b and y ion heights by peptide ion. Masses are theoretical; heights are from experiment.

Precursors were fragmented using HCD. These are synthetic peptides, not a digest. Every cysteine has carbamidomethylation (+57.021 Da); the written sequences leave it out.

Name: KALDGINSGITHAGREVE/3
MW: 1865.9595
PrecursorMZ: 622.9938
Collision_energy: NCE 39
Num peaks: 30
148.060 14 y_1
200.139 12 b_2
247.129 4 y_2
313.223 11 b_3
399.199 34 y_7(2+)
428.250 10 b_4
449.723 15 y_8(2+)
485.272 14 b_5
532.273 5 y_4
534.775 4 y_10(2+)
578.291 6 y_11(2+)
589.294 50 y_5
598.356 14 b_6
635.313 10 y_12(2+)
660.331 100 y_6
668.354 4 b_14(2+)
691.855 3 y_13(2+)
712.399 5 b_7
720.365 6 y_14(2+)
777.879 3 y_15(2+)
797.390 58 y_7
834.421 2 y_16(2+)
856.452 14 b_9
898.438 67 y_8
969.536 5 b_10
1011.522 7 y_9
1068.543 20 y_10
1070.584 4 b_11
1155.575 19 y_11
1269.618 22 y_12

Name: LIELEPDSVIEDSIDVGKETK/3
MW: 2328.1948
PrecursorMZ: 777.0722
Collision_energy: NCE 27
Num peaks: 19
147.113 2 y_1
227.175 2 b_2
248.160 2 y_2
356.218 10 b_3
377.203 1 y_3
505.298 1 y_4
562.320 3 y_5
598.345 2 b_5
661.388 4 y_6
667.346 2 y_12(2+)
760.396 5 y_14(2+)
776.415 31 y_7
817.910 3 y_15(2+)
866.436 100 y_16(2+)
976.531 3 y_9
987.499 27 y_18(2+)
1091.558 3 y_10
1220.600 5 y_11
1333.685 5 y_12

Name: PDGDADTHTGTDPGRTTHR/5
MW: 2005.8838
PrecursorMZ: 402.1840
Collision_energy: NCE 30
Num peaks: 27
175.119 12 y_1
213.087 7 b_2
270.108 3 b_3
275.488 68 y_7(3+)
312.178 4 y_2
364.202 38 y_6(2+)
385.135 9 b_4
405.157 3 b_8(2+)
412.728 100 y_7(2+)
413.226 41 y_3
445.889 2 y_12(3+)
455.680 3 b_9(2+)
456.173 3 b_5
470.241 3 y_8(2+)
479.571 1 y_13(3+)
484.191 4 b_10(2+)
514.273 3 y_4
517.913 2 y_14(3+)
534.715 3 b_11(2+)
541.593 3 y_15(3+)
549.276 3 y_10(2+)
571.199 4 b_6
579.935 1 y_16(3+)
592.229 8 b_12(2+)
599.800 4 y_11(2+)
668.329 1 y_12(2+)
672.247 1 b_7

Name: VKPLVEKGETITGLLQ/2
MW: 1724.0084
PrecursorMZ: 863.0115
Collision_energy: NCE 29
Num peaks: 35
147.076 75 y_1
228.171 55 b_2
260.160 100 y_2
325.223 1 b_3
373.245 5 y_3
430.266 9 y_4
438.307 7 b_4
531.314 17 y_5
537.376 7 b_5
541.316 2 b_10(2+)
597.858 4 b_11(2+)
644.398 3 y_6
648.382 3 b_12(2+)
666.419 7 b_6
676.893 31 b_13(2+)
733.435 54 b_14(2+)
745.445 2 y_7
749.430 30 y_14(2+)
789.977 32 b_15(2+)
794.513 7 b_7
813.477 5 y_15(2+)
851.535 3 b_8
931.509 2 y_9
980.578 7 b_9
1059.604 5 y_10
1081.625 6 b_10
1188.647 9 y_11
1194.709 18 b_11
1287.715 8 y_12
1295.757 10 b_12
1352.778 20 b_13
1400.800 3 y_13
1465.862 33 b_14
1497.852 45 y_14
1578.947 12 b_15

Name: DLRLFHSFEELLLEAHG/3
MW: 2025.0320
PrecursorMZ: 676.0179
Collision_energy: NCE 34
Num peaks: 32
213.098 84 y_2
229.118 3 b_2
284.135 36 y_3
320.177 1 y_6(2+)
376.719 1 y_7(2+)
385.219 6 b_3
391.719 50 b_6(2+)
413.178 22 y_4
435.235 67 b_7(2+)
498.303 7 b_4
508.769 15 b_8(2+)
526.262 33 y_5
573.291 46 b_9(2+)
637.812 100 b_10(2+)
639.346 30 y_6
645.372 34 b_5
691.341 3 y_12(2+)
694.354 57 b_11(2+)
750.896 25 b_12(2+)
752.430 15 y_7
782.431 19 b_6
807.438 7 b_13(2+)
869.463 5 b_7
871.959 6 b_14(2+)
881.473 12 y_8
907.478 3 b_15(2+)
1010.515 9 y_9
1016.531 2 b_8
1145.574 1 b_9
1157.584 5 y_10
1244.616 3 y_11
1274.616 2 b_10

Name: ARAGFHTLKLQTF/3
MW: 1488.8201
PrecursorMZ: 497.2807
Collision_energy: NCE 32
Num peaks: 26
166.086 100 y_1
228.146 5 b_2
252.140 1 b_5(2+)
267.134 69 y_2
299.183 2 b_3
320.669 73 b_6(2+)
356.204 12 b_4
371.193 71 b_7(2+)
395.193 4 y_3
425.755 1 y_7(2+)
427.735 36 b_8(2+)
491.783 28 b_9(2+)
494.285 4 y_8(2+)
503.272 80 b_5
508.277 2 y_4
548.325 35 b_10(2+)
612.354 22 b_11(2+)
636.372 11 y_5
640.331 17 b_6
662.878 7 b_12(2+)
741.379 6 b_7
749.456 9 y_6
850.503 10 y_7
854.463 14 b_8
982.558 3 b_9
1095.642 1 b_10